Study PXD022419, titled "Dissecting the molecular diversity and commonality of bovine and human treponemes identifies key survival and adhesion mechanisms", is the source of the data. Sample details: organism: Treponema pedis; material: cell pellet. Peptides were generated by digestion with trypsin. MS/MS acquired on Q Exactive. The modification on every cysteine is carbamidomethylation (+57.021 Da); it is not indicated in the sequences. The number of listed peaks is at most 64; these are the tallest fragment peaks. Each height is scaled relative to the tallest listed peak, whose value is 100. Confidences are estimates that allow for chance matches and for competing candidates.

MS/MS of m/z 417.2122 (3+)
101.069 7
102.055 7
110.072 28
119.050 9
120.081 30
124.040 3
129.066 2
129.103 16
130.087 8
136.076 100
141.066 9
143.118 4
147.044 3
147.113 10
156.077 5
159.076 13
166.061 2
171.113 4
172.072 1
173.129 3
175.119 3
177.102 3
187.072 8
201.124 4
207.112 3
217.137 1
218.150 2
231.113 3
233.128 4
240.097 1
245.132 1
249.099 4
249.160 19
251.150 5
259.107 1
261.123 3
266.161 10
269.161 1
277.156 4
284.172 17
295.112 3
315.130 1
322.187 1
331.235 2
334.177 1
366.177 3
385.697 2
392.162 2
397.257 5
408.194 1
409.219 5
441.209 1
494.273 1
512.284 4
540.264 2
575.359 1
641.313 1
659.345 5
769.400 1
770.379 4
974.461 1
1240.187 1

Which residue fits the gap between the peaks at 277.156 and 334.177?
The two peaks differ by 57.021; this matches glycine (G), residue mass 57.021.

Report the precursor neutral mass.
The value is 1248.615 Da, the product of (m/z − 1.00728) and 3.

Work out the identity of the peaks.
147.113 y1 +K, 284.172 y2 +H, 397.257 y3 +I, 512.284 y4 +D, 277.156 b2 +YL, 334.177 b3 +G, 129.103 y1-H2O, 130.087 y1-NH3, 266.161 y2-H2O, 494.273 y4-H2O, 769.400 y6-H2O, 770.379 y6-NH3, 385.697 y6-NH3^2, 249.160 a2, 143.118 int LG-CO, 159.076 int GE-CO, 171.113 int LG, 187.072 int GE, 251.150 int IH, 315.130 int GEQ, 366.177 int DIH, 102.055 imm. E, 110.072 imm. H, 120.081 imm. F, 136.076 imm. Y

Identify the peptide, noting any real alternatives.
- YLGEQFDIHK, very high, 99%

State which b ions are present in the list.
b2 and b3.

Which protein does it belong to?
Cysteine--tRNA ligase (cysS, S5ZYS9, Treponema pedis), residues 229 to 238.

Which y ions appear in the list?
y1, y2, y3 and y4.